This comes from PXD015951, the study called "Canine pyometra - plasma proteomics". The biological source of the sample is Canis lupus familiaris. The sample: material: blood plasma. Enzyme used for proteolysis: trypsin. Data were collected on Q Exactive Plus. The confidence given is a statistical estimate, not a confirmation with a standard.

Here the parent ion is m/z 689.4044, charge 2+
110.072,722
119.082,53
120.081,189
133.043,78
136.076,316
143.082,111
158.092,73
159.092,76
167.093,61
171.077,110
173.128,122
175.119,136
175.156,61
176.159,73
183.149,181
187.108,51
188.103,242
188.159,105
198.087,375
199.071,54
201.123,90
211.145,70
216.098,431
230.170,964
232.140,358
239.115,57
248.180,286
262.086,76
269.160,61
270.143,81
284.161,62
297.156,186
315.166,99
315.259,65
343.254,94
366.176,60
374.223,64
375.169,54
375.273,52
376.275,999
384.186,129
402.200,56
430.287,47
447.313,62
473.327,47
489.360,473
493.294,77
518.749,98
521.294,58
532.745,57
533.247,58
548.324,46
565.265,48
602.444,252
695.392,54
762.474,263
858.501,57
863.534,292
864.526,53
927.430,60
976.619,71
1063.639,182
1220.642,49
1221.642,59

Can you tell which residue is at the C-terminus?
Lysine [K].

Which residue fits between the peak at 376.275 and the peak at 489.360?
The gap amounts to 113.085; the matching residue is leucine or isoleucine (L/I) at residue mass 113.084.

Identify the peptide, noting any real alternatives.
{"NTVSLTC(cam)LIK(tmt)": 0.99}

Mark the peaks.
376.275: y1 | 489.360: y2 | 602.444: y3 | 762.474: y4 | 1063.639: y7 | 216.098: b2 | 315.166: b3 | 402.200: b4 | 198.087: b2-H2O | 199.071: b2-NH3 | 297.156: b3-H2O | 384.186: b4-H2O | 188.103: a2 | 173.128: int TV-CO | 187.108: int VS | 201.123: int TV | 262.086: int TC(cam) | 375.169: int LTC(cam) | 133.043: immonium C(cam) | 230.170: tag ion

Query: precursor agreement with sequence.
The calculated m/z is 689.4023, so the error is +3.1 ppm.

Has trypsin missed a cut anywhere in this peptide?
The peptide contains none.

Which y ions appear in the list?
y1, y2, y3, y4 and y7.

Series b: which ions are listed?
b2, b3 and b4.